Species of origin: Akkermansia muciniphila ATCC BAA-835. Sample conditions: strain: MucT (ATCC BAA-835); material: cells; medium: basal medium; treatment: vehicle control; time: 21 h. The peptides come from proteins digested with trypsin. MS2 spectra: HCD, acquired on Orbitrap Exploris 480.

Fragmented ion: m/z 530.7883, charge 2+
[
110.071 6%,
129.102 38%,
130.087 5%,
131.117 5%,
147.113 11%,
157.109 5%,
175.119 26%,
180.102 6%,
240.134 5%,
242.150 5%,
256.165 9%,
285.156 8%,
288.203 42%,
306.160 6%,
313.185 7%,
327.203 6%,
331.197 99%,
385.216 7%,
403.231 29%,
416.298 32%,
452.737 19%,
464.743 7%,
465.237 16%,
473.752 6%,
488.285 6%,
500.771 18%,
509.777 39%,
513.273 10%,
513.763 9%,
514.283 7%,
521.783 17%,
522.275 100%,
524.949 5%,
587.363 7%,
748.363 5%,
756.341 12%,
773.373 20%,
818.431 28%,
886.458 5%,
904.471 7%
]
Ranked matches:
* RRMEAEIR 99%
PTMs: none
Elemental formula: C42H77N17O13S
Mass error: +1.2 ppm
Bonds covered: 5 of 7
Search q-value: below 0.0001
Source protein: ABC transporter related (Amuc_1027, B2UQW8)
Protein positions: 564-571
Taxon: Akkermansia muciniphila
Neutral mass: 1059.562 Da
Residues whose order the peaks leave open: M3-E4, A5-E6
Ion assignments:
[
110.071 6% = ?,
129.102 38% = ?,
130.087 5% = ?,
131.117 5% = ?,
147.113 11% = ?,
157.109 5% = y1-H2O,
175.119 26% = y1,
180.102 6% = ?,
240.134 5% = ?,
242.150 5% = ?,
256.165 9% = ?,
285.156 8% = ?,
288.203 42% = y2,
306.160 6% = ?,
313.185 7% = ?,
327.203 6% = ?,
331.197 99% = ?,
385.216 7% = ?,
403.231 29% = ?,
416.298 32% = ?,
452.737 19% = y7 2+,
464.743 7% = ?,
465.237 16% = ?,
473.752 6% = ?,
488.285 6% = y4,
500.771 18% = ?,
509.777 39% = ?,
513.273 10% = ?,
513.763 9% = ?,
514.283 7% = ?,
521.783 17% = parent-H2O 2+,
522.275 100% = parent-NH3 2+,
524.949 5% = ?,
587.363 7% = ?,
748.363 5% = y6,
756.341 12% = b6-NH3,
773.373 20% = b6,
818.431 28% = ?,
886.458 5% = b7,
904.471 7% = y7
]